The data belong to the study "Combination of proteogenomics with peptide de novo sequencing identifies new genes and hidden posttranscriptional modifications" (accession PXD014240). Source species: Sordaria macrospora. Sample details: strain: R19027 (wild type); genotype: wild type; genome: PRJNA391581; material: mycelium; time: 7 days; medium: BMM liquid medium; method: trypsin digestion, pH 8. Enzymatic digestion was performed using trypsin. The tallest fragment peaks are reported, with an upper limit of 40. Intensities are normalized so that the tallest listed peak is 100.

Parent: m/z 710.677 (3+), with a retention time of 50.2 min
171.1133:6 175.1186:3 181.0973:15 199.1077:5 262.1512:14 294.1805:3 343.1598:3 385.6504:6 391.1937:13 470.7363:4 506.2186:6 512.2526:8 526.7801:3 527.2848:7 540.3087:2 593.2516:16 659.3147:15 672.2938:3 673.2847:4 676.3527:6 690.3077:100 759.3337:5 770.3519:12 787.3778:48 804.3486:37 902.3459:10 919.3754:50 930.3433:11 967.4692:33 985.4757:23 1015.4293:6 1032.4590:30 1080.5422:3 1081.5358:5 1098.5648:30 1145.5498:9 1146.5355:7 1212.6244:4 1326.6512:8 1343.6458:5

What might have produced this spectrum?
#1 KGYYFQPTIIDNPSDESR - very high, 99%

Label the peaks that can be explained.
171.1133 internal PT-28; 175.1186 y1; 181.0973 internal PT-18; 199.1077 internal PT; 262.1512 y2; 343.1598 internal IDN; 391.1937 y3; 506.2186 y4; 512.2526 b4; 593.2516 y5; 659.3147 b5; 672.2938 y6-18; 673.2847 y6-17; 690.3077 y6; 770.3519 b6-17; 787.3778 b6; 804.3486 y7; 902.3459 y8-17; 919.3754 y8; 967.4692 b8-18; 985.4757 b8; 1015.4293 y9-17; 1032.4590 y9; 1080.5422 b9-18; 1081.5358 b9-17; 1098.5648 b9; 1145.5498 y10; 1343.6458 y12

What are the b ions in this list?
b4, b5, b6, b8 and b9.

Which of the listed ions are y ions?
y1, y2, y3, y4, y5, y6, y7, y8, y9, y10 and y12.

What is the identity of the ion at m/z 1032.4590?
m/z 1032.4590: y9, the last 9 residues (IDNPSDESR), charge 1+.

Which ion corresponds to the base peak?
Ion y6 is the peak at m/z 690.3077: the last 6 residues (PSDESR), charge 1+.